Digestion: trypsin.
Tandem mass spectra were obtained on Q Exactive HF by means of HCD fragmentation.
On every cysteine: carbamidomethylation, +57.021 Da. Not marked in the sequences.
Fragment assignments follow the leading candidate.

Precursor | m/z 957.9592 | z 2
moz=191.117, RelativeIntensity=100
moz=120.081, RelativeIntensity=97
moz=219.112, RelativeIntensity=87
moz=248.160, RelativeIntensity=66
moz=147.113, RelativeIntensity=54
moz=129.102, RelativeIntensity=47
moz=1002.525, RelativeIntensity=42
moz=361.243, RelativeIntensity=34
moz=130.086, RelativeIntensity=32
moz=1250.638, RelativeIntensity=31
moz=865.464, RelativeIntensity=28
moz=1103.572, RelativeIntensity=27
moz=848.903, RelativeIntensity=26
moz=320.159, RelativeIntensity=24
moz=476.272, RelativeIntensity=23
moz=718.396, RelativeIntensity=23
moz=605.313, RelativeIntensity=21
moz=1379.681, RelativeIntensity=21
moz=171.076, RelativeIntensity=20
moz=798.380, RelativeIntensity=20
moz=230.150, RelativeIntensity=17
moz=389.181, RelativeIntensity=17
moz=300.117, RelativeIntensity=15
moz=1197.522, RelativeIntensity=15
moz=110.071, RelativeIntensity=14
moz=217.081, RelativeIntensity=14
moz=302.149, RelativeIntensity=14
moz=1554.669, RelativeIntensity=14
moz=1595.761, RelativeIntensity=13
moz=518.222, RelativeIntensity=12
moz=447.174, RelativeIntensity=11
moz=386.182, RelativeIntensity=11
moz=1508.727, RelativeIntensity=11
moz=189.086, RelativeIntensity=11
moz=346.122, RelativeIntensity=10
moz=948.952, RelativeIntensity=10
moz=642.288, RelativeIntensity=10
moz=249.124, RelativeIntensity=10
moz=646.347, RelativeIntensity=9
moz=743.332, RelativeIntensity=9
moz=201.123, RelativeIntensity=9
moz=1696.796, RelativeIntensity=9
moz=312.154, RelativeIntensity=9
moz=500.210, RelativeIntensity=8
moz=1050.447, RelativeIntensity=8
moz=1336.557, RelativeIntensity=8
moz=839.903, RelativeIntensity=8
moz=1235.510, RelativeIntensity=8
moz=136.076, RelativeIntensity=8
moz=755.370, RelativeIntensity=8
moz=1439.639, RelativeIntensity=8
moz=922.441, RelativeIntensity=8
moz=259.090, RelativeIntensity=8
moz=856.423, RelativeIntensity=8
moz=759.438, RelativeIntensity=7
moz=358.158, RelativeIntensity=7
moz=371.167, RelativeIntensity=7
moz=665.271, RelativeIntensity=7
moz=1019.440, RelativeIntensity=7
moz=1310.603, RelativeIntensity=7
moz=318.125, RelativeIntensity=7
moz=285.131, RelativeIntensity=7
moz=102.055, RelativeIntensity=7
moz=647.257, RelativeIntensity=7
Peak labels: 191.117 (a_2), 120.081 (imm. F), 219.112 (b_2), 248.160 (y_2), 147.113 (y_1), 129.102 (y_1-H2O), 1002.525 (y_8), 361.243 (y_3), 130.086 (y_1-NH3), 1250.638 (y_10), 865.464 (y_7), 1103.572 (y_9), 848.903 (y_14^2), 320.159 (b_3), 476.272 (y_4), 718.396 (y_6), 605.313 (y_5), 1379.681 (y_11), 171.076 (int(TS-H2O)), 798.380 (y_13^2), 230.150 (y_2-H2O), 389.181 (b_4-H2O), 1197.522 (b_10), 110.071 (imm. H), 217.081 (int(SE)), 302.149 (b_3-H2O), 1554.669 (b_13), 1595.761 (y_13), 518.222 (b_5-H2O), 447.174 (int(TSEE)), 386.182 (int(FTH)), 1508.727 (y_12), 189.086 (int(TS)), 346.122 (int(SEE)), 948.952 (precursor-H2O^2), 249.124 (int(FT)), 1696.796 (y_14), 1050.447 (b_9), 839.903 (y_14-H2O^2), 1439.639 (b_12), 922.441 (y_15^2), 259.090 (int(EE)), 358.158 (int(LED)), 665.271 (b_6), 1310.603 (b_11), 285.131 (int(HF)), 102.055 (imm. E)
Plausible peptides:
#1 AFTSEEFTHFLEDLTK (99%)
Chemical formula: C88H127N19O29 | Calculated mass: 1913.9047 Da | Precursor error: -0.4 ppm | Explained intensity: 89% | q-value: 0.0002 | Observed mass: 1913.904 Da